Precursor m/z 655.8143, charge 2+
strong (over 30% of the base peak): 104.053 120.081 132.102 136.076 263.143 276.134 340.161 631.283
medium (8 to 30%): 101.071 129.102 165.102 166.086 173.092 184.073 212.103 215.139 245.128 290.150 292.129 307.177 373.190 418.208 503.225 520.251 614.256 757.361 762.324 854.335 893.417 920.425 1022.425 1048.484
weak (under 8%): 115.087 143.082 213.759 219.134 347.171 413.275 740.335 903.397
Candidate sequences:
1. AAFQPNQYQML - secure, 99%
PTMs: none
Formula: C59H87N15O17S
Mass error: +1.2 ppm
Intensity explained: 80%
Bonds covered: 7 of 10
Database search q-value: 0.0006
Protein's organism: Homo sapiens
Residues the ladder does not order: P5-Q7
Peaks accounted for: 132.102 -> y1 | 263.143 -> y2 | 893.417 -> y7 | 143.082 -> b2 | 290.150 -> b3 | 418.208 -> b4 | 757.361 -> b7 | 920.425 -> b8 | 1048.484 -> b9 | 373.190 -> y3-H2O | 740.335 -> b7-NH3 | 903.397 -> b8-NH3 | 115.087 -> a2 | 212.103 -> internal PN | 276.134 -> internal FQ | 292.129 -> internal QY | 340.161 -> internal QPN | 347.171 -> internal AFQ | 503.225 -> internal PNQY | 631.283 -> internal PNQYQ | 762.324 -> internal PNQYQM | 101.071 -> Q immonium | 104.053 -> M immonium | 120.081 -> F immonium | 136.076 -> Y immonium

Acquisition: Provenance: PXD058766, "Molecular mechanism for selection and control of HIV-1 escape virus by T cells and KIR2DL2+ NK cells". Species listed for the study: Homo sapiens and Human immunodeficiency virus 1. Protease digestion: not performed. MS/MS acquired on Q Exactive HF.